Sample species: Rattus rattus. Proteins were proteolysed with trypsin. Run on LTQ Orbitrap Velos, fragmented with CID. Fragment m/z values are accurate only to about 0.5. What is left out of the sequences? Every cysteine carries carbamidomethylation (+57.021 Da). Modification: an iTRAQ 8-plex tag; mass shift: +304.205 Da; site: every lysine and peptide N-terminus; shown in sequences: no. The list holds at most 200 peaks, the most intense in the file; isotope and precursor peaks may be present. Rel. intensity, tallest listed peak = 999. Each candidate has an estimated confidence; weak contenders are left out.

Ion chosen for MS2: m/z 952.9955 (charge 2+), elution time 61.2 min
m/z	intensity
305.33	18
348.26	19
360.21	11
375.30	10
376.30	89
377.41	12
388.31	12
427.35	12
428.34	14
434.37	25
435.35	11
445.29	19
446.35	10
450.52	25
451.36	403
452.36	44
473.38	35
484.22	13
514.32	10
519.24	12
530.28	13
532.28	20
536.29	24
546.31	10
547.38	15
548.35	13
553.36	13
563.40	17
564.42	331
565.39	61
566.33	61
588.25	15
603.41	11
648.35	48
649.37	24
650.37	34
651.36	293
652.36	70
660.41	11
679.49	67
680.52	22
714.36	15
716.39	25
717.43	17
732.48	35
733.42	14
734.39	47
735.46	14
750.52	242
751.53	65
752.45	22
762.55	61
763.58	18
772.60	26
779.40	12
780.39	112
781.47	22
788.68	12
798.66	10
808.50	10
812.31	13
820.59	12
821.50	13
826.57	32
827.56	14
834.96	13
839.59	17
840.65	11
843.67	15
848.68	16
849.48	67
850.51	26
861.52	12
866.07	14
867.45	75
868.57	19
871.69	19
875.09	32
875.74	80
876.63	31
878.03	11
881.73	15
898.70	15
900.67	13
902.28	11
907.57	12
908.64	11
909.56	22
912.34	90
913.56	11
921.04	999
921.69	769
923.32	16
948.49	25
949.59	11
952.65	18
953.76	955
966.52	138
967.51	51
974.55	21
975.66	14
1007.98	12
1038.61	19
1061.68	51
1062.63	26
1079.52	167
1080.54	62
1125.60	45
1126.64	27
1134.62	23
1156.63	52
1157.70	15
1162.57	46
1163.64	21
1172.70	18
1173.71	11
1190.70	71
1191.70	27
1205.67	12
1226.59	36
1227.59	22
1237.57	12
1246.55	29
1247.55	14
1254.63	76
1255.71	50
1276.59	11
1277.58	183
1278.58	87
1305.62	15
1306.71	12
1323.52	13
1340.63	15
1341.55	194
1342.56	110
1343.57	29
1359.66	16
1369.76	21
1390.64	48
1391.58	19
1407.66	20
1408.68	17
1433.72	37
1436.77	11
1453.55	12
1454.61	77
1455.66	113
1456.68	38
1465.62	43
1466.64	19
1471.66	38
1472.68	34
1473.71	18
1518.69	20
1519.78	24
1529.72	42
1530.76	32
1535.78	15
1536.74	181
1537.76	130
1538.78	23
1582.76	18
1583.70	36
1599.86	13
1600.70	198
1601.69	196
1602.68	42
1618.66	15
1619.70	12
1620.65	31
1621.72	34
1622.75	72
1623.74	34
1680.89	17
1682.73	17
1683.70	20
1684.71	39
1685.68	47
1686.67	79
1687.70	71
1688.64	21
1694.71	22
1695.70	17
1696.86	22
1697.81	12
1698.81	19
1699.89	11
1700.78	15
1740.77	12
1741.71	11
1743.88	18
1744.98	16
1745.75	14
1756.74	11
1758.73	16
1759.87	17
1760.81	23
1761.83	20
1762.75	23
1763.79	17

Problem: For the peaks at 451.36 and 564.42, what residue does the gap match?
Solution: The step is 113.06; leucine or isoleucine (L/I) has residue mass 113.08 and matches it.

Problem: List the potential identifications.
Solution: {"ACDESVLM[Oxidation]DLK": "99%"}

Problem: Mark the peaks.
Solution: 376.30 (b(1)); 377.41 (b(1) isotope); 434.37 (y(1)-NH3); 451.36 (y(1)); 452.36 (y(1) isotope); 536.29 (b(2)); 564.42 (y(2)); 565.39 (y(2) isotope); 651.36 (b(3)); 652.36 (b(3) isotope); 679.49 (y(3)); 680.52 (y(3) isotope); 780.39 (b(4)); 781.47 (b(4) isotope); 826.57 (y(4)); 827.56 (y(4) isotope); 849.48 (b(5)-H2O); 850.51 (b(5)-H2O isotope); 867.45 (b(5)); 868.57 (b(5) isotope); 948.49 (b(6)-H2O); 949.59 (b(6)-H2O isotope); 966.52 (b(6)); 967.51 (b(6) isotope); 1079.52 (b(7)); 1080.54 (b(7) isotope); 1125.60 (y(7)); 1126.64 (y(7) isotope); 1226.59 (b(8)); 1227.59 (b(8) isotope); 1254.63 (y(8)); 1255.71 (y(8) isotope); 1341.55 (b(9)); 1342.56 (b(9) isotope); 1369.76 (y(9)); 1454.61 (b(10)); 1529.72 (y(10)); 1530.76 (y(10) isotope)

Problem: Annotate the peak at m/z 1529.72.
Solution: The identity of the m/z 1529.72 peak is y(10): the last 10 residues (CDESVLMDLK), charge 1+.

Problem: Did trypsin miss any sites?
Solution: No missed cleavages.

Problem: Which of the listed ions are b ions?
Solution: b1, b2, b3, b4, b5, b6, b7, b8, b9 and b10.

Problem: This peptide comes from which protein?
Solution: Probable ATP-dependent RNA helicase DDX41 (Ddx41, A6KAR2, Rattus norvegicus), residues 539 to 549; the same sequence is also encoded elsewhere (other genes: 1).